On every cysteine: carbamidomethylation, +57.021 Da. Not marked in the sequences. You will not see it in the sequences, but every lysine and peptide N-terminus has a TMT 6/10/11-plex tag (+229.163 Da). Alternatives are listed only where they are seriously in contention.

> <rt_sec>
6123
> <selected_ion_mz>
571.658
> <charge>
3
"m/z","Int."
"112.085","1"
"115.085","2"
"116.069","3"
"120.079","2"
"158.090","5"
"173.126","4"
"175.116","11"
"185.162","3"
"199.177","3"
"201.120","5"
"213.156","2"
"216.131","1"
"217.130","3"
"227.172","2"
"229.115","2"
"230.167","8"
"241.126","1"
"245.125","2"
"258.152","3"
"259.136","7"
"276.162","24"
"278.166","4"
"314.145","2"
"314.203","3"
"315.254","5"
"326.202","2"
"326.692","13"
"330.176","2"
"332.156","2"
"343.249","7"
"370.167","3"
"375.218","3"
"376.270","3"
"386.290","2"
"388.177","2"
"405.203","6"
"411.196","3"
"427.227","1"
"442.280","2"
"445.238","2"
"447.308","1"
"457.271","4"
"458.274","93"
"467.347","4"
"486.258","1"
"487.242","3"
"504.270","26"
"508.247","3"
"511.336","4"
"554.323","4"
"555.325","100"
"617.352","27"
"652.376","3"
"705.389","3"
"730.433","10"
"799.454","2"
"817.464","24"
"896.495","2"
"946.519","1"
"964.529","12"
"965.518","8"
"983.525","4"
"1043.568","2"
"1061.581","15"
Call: LDPPPFSLIVETR
Estimated probability: 99%
Formula: C77[13C]4H130N17[15N]O22 | Explained intensity: 87% | Protein: Synaptojanin-1 (Synj1, Q8CHC4) | Species: Mus musculus | Neutral mass: 1711.952 Da
Explained peaks:
- 555.325: b3
- 458.274: b2
- 617.352: y5
- 504.270: y4
- 817.464: y7
- 276.162: y2
- 1061.581: y9
- 964.529: y8
- 175.116: y1
- 730.433: y6
- 230.167: intact tag
- 965.518: b7-H2O
- 259.136: y2-NH3
- 343.249: b1
- 405.203: y3
- 315.254: a1
- 201.120: internal SL
- 158.090: y1-NH3
- 173.126: internal SL-CO
- 983.525: b7
- 258.152: y2-H2O
- 314.203: internal SLI
- 185.162: internal IV-CO
- 199.177: internal LI-CO
- 217.130: internal PF-CO
- 652.376: b4
- 487.242: y4-NH3
- 388.177: y3-NH3
- 1043.568: y9-H2O
- 213.156: internal IV
- 445.238: internal PFSL
- 120.079: F immonium
- 314.145: internal PFS-H2O
- 896.495: b6
- 227.172: internal LI
- 332.156: internal PFS
- 799.454: y7-H2O
- 245.125: internal PF
- 229.115: internal VE
- 946.519: y8-H2O
- 112.085: R-NH3 immonium
- 486.258: y4-H2O

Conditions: Taxonomy: Mus musculus. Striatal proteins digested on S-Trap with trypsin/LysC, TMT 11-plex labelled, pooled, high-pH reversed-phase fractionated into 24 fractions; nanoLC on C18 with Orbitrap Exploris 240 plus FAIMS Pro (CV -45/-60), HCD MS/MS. The sample: run type: fraction series; material: striatum; mixed conditions: vehicle + L-dopa and sitagliptin + L-dopa; fraction: fraction 09. Peptides were generated by digestion with trypsin. The fragmentation method was HCD, and the measurements were made on Orbitrap Exploris 240.